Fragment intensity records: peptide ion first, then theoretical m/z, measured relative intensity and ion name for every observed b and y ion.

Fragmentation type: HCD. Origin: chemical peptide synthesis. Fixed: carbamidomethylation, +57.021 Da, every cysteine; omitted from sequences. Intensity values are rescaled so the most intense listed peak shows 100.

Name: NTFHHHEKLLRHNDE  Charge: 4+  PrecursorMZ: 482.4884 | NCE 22
148.060 14 y1
216.098 14 b2
430.890 14 y10^3+
476.576 14 y11^3+
522.262 43 y12^3+
571.285 100 y13^3+
593.964 57 b14^3+
604.968 57 y14^3+

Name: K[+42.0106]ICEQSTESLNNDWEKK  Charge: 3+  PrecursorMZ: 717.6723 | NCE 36
147.113 31 y1
275.208 39 y2
284.197 58 b2
351.168 7 b5^2+
404.250 7 y3
444.228 46 b3
567.283 7 y9^2+
573.270 30 b4
590.330 62 y4
701.329 23 b5
705.357 21 y5
819.400 27 y6
933.442 100 y7
1046.526 34 y8
1133.559 60 y9
1262.601 34 y10
1363.649 20 y11
1450.681 29 y12

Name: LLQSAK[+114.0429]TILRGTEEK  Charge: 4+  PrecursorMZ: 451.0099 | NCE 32
147.113 37 y1
227.175 22 b2
276.155 41 y2
355.234 5 b3
360.188 4 y6^2+
405.198 3 y3
416.730 19 y7^2+
430.245 2 y10^3+
442.266 3 b4
453.925 4 y11^3+
473.272 24 y8^2+
482.935 2 y12^3+
523.796 100 y9^2+
552.309 7 b14^3+
563.267 8 y5
644.865 28 y10^2+
680.383 19 y11^2+
719.368 8 y6
723.899 66 y12^2+
787.928 11 y13^2+
832.452 17 y7
945.536 11 y8
1046.584 18 y9

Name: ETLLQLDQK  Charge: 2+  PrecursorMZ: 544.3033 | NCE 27
147.113 9 y1
231.098 18 b2
275.171 25 y2
316.174 3 y5^2+
344.182 15 b3
372.716 12 y6^2+
390.198 30 y3
429.258 14 y7^2+
457.266 4 b4
479.782 2 y8^2+
503.282 63 y4
585.324 2 b5
631.341 100 y5
698.408 1 b6
744.425 77 y6
813.435 2 b7
857.509 42 y7
958.557 3 y8

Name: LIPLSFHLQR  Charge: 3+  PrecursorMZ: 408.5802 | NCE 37
175.119 42 y1
227.175 14 b2
277.164 62 y4^2+
303.178 30 y2
350.698 14 y5^2+
394.214 25 y6^2+
416.262 63 y3
450.756 10 y7^2+
499.283 4 y8^2+
553.320 74 y4
700.389 32 y5
787.421 100 y6
900.505 35 y7

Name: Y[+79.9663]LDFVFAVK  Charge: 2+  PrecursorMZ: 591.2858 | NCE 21
147.113 21 y1
246.181 9 y2
317.218 16 y3
357.121 45 b2
464.287 39 y4
472.148 17 b3
563.355 25 y5
619.216 11 b4
710.424 33 y6
718.285 14 b5
825.451 100 y7
865.353 6 b6
936.390 7 b7
938.535 5 y8
1035.459 11 b8